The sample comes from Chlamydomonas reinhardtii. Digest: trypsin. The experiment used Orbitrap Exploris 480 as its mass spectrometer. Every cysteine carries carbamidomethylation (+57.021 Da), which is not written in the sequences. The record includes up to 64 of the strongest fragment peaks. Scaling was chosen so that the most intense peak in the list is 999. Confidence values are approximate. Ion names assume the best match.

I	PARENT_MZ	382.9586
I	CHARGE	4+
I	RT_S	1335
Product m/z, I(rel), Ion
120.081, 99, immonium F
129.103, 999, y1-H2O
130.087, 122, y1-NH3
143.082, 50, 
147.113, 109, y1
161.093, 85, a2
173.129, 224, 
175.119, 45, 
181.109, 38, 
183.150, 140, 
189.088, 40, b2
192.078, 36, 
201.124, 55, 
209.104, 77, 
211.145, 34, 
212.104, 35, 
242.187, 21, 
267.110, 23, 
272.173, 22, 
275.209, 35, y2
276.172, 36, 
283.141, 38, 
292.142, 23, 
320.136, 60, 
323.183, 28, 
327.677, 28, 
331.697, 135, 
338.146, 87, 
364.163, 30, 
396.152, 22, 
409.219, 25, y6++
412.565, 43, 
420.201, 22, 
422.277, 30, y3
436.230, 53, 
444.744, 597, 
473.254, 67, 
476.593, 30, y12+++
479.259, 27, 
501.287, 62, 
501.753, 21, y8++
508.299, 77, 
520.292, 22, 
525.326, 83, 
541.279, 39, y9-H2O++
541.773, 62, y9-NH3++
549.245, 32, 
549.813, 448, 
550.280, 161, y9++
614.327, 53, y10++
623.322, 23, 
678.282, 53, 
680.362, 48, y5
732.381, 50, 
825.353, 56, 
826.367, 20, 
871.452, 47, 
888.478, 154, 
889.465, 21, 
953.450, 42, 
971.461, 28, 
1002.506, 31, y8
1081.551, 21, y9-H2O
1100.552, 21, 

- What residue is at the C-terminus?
  The residue is lysine (K).

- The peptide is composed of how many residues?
  13 residues long.

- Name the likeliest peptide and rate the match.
  - TSLKPNAHEEFKK - almost certain